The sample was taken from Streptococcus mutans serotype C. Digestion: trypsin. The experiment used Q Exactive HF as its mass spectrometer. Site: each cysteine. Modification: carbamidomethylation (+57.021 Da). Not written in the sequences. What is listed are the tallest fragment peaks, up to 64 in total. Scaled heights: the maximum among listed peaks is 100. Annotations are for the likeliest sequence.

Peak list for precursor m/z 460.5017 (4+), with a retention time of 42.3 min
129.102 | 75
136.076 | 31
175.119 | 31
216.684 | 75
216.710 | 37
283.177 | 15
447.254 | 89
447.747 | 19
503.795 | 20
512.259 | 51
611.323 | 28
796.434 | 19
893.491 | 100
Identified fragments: y1 +R (175.119); y4 +AHE (512.259); y5 +V (611.323); y7 +GK (796.434); y8 +P (893.491); y8++ (447.254); y9++ +L (503.795); a2 (129.102); internal-PGK (283.177); Imm-Y (136.076)
Interpretation: VGGNYAASLLPGKVAHER
Reliability: 0.90
Modified residues: none
Formula: C81H131N25O24
Calculated mass: 1837.9799 Da
Precursor error: -1.2 ppm
Share of listed intensity explained: 78%
Protein: Branched-chain-amino-acid aminotransferase (IGS65_002285, A0AAX1K3V3)
Protein positions: 185-202
Organism: Streptococcus mutans
Measured neutral mass: 1837.978 Da
Residues whose order the peaks leave open: V1-L9, G12-K13, A15-E17